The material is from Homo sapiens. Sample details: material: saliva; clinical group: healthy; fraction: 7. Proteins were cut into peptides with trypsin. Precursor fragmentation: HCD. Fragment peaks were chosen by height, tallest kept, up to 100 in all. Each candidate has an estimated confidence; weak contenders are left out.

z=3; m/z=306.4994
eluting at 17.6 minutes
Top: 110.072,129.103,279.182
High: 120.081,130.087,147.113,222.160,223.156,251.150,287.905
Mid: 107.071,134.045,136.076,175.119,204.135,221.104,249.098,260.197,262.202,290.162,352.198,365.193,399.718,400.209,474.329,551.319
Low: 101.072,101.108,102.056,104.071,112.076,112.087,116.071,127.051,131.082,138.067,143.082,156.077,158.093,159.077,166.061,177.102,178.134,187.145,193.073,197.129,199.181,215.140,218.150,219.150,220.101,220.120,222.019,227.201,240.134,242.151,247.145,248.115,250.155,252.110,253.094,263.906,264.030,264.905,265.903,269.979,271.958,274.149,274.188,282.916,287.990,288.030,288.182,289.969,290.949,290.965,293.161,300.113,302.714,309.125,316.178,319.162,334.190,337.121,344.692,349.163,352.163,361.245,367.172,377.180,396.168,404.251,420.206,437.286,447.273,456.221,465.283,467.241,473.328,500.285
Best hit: TQHFVSAK, 0.95
Formula: C41H64N12O12
Share of listed intensity explained: 40%
Protein's organism: Homo sapiens
Residues the ladder does not order: T1-Q2, V5-S6
Annotated peaks:
101.072	Q immonium
101.108	K immonium
110.072	H immonium
120.081	F immonium
129.103	y1-H2O
130.087	y1-NH3
147.113	y1
218.150	y2
344.692	y6(2+)
349.163	b3-H2O
367.172	b3
399.718	y7-H2O(2+)
400.209	y7-NH3(2+)
404.251	y4
551.319	y5